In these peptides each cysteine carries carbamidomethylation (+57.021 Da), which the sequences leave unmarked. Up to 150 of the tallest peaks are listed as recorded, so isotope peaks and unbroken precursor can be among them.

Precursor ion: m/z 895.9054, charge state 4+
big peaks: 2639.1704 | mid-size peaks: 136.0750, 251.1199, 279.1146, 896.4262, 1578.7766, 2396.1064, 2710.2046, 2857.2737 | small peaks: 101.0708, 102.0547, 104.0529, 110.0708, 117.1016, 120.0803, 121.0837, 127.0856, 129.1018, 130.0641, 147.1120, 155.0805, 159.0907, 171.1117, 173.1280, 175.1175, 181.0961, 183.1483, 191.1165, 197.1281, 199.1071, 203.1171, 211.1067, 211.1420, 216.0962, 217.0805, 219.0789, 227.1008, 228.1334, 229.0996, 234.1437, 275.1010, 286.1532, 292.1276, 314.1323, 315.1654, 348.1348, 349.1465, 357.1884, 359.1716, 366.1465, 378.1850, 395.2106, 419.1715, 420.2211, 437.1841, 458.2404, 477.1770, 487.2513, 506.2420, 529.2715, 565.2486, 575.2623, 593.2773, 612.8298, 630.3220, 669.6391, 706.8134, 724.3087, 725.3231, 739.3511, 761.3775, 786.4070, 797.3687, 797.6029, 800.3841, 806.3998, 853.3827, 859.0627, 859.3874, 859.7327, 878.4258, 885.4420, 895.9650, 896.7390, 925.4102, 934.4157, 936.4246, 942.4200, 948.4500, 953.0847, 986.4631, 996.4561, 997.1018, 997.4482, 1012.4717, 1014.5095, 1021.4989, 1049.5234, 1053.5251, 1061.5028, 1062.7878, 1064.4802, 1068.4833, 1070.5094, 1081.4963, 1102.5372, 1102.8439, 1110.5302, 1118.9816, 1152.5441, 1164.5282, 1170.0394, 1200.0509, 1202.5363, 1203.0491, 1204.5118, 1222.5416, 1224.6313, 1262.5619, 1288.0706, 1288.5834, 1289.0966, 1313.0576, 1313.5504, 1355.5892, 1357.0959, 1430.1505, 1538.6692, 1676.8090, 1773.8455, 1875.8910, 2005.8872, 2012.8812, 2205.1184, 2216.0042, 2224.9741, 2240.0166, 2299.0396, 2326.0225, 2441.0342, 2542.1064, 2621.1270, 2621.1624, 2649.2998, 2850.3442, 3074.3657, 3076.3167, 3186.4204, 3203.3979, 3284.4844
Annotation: 147.1120 y1+ +K, 234.1437 y2+ +S, 934.4157 y8+, 1262.5619 y11+ +EAK, 1875.8910 y16+, 2224.9741 y19+ +SDM[Oxidation], 2326.0225 y20+ +T, 2441.0342 y21+ +D, 2542.1064 y22+ +T, 2639.1704 y23+ +P, 2710.2046 y24+ +A, 1355.5892 y24++, 2857.2737 y25+ +F, 953.0847 y25+++, 3203.3979 y28+ +QSM, 1068.4833 y28+++, 279.1146 b2+ +FM, 378.1850 b3+ +V, 506.2420 b4+ +Q, 593.2773 b5+ +S, 724.3087 b6+ +M, 942.4200 b8+ +FA, 129.1018 y1-H2O+, 2005.8872 y17-NH3+, 2621.1624 y23-H2O+, 3186.4204 y28-NH3+, 3284.4844 y29-H2O+, 575.2623 b5-H2O+, 853.3827 b7-H2O+, 925.4102 b8-NH3+, 251.1199 a2+, 171.1117 int. AV, 181.0961 int. PT-H2O, 199.1071 int. PT, 216.0962 int. QS, 217.0805 int. TD, 219.0789 int. SM, 227.1008 int. PE, 228.1334 int. VQ, 286.1532 int. VW, 314.1323 int. PTD, 315.1654 int. VQS, 348.1348 int. SMF-H2O, 357.1884 int. AVW, 359.1716 int. MVQ, 366.1465 int. SMF, 437.1841 int. SMFA, 101.0708 imm(Q), 102.0547 imm(E), 104.0529 imm(M), 120.0803 imm(F), 159.0907 imm(W), 121.0837 imm(F) isotope
ID: FMVQSMFAPTDTSDM[Oxidation]EAVWKEAKPEDLMDSK
Confidence: fairly high
PTMs: oxidation on M15; Calculated mass: 3579.5918 Da; Explained intensity: 58%; Backbone bonds with an ion: 16 of 30; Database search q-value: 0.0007; Source protein: Vesicle-associated membrane protein-associated protein B/C (VAPB, O95292); Position in protein: 88-118; Organism: Homo sapiens; Observed mass: 3579.592 Da

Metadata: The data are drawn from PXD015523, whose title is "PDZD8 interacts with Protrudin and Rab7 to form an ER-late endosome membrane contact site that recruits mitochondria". Sample organism: Homo sapiens. The study identifies interaction partners of the ER protein PDZD8 and of Protrudin (ZFYVE27) to characterise an ER–late endosome membrane contact site. Endogenous proteins were immunoprecipitated from crosslinked HCT116 cells with anti-PDZD8 or anti-Protrudin antibodies, or without antibody as control, in three biological replicates each, and analysed by label-free mass spectrometry. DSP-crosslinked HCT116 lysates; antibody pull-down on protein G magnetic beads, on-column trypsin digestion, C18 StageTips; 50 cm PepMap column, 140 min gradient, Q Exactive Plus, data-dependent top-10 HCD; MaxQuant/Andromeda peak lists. Enzymatic digestion was performed using trypsin. Measured on Q Exactive Plus. Charge deconvolution was applied to those fragments whose charge was readable.